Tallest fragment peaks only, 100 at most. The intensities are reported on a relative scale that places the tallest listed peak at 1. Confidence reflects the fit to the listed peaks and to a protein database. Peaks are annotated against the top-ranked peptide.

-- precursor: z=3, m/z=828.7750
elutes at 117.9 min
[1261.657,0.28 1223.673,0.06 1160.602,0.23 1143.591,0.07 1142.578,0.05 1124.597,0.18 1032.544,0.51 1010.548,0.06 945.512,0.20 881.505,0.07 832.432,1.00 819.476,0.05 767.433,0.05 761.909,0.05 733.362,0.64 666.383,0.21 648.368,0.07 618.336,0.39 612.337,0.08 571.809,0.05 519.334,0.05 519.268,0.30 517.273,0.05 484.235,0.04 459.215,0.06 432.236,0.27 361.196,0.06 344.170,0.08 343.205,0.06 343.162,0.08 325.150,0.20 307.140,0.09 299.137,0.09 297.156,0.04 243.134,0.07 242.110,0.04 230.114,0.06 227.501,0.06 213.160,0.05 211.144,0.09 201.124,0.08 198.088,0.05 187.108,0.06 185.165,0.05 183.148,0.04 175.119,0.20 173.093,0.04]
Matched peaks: y1 = 175.119; y2 = 361.196; y3 = 432.236; y4 = 519.268; y5 = 618.336; y6 = 733.362; y7 = 832.432; y8 = 945.512; y9 = 1032.544; y10 = 1160.602; y11 = 1261.657; b3 = 242.110; b4 = 343.162; b7 = 666.383; b8 = 767.433; b11 = 1010.548; b12 = 1124.597; b13 = 1223.673; y2-NH3 = 344.170; y10-NH3 = 1143.591; y10-H2O²⁺ = 571.809; b4-H2O = 325.150; b7-H2O = 648.368; int. TA = 173.093; int. PL-CO = 183.148; int. LV-CO = 185.165; int. VS = 187.108; int. VT = 201.124; int. PL = 211.144; int. LV = 213.160; int. TQ = 230.114
Rank 1: GPSTPLLTATANVTQSLVDVSAWR
Estimated confidence: tentative
Other possibilities: GPSTPLITATANVTQSLVDVSAWR - tentative
Precursor neutral mass: 2483.303 Da

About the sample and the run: Sample source (organism): Myxococcus xanthus DK 1622. Digest: trypsin. The instrument was Q Exactive.